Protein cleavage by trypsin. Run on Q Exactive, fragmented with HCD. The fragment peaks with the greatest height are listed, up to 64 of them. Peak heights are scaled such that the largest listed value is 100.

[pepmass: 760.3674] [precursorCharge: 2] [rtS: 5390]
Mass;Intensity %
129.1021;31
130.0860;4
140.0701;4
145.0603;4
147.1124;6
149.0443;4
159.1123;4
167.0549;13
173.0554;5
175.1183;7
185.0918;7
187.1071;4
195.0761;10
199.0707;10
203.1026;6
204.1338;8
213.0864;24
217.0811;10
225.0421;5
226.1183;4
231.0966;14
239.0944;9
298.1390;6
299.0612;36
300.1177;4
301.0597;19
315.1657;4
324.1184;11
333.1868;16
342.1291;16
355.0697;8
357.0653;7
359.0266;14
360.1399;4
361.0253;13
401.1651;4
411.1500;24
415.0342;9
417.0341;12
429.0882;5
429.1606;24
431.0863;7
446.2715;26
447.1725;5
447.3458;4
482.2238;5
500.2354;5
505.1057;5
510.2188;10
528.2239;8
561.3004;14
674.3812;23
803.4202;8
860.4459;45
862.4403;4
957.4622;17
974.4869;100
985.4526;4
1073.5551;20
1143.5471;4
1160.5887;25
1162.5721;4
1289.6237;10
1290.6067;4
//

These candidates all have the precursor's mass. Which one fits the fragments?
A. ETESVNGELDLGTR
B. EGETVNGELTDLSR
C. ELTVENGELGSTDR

A, sequence ETESVNGELDLGTR.

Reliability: confident
Assigned peaks:
mz,ion
159.11,internal-SV-CO
175.12,y1
187.11,internal-SV
199.07,internal-ES-H2O
203.10,a2
213.09,b2-H2O
217.08,internal-ES
231.10,b2
333.19,y3
342.13,b3-H2O
360.14,b3
429.16,b4-H2O
446.27,y4
447.17,b4
528.22,b5-H2O
561.30,y5
674.38,y6
803.42,y7
860.45,y8
957.46,y9-NH3
974.49,y9
1073.56,y10
1160.59,y11
1289.62,y12